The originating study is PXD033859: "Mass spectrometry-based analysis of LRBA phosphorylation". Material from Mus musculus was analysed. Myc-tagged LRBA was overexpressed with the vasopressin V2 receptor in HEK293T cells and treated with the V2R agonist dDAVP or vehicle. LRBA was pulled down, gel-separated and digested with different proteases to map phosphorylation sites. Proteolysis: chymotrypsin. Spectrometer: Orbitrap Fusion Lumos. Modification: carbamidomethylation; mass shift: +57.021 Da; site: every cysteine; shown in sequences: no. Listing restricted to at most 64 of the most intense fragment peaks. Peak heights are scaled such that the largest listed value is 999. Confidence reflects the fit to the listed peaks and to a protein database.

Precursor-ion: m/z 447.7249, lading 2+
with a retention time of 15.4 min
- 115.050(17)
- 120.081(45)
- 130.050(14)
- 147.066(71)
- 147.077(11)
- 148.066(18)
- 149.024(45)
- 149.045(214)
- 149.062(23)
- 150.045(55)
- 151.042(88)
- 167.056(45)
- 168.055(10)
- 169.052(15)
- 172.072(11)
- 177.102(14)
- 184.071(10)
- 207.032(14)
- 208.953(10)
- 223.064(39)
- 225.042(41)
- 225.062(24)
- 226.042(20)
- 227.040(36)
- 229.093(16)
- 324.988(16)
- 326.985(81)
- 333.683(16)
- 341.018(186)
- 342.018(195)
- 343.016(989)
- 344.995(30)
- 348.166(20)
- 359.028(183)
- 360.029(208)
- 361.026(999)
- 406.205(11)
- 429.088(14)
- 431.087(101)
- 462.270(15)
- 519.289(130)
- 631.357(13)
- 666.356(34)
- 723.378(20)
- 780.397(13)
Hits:
1. GGGGFGSRSL [0.90]
Modifications: none; Elemental formula: C37H59N13O13; Precursor mass error: -0.3 ppm; Explained intensity: 8%; Bond coverage: 5 of 9; Protein's organism: Homo sapiens; Measured neutral mass: 893.435 Da; Order not fixed by the main ion series: S7-L10
Assignments: 462.270 -> y4, 519.289 -> y5 +G, 666.356 -> y6 +F, 333.683 -> y6^2, 723.378 -> y7 +G, 780.397 -> y8 +G, 115.050 -> b2 +GG, 172.072 -> b3 +G, 229.093 -> b4 +G, 120.081 -> Imm-F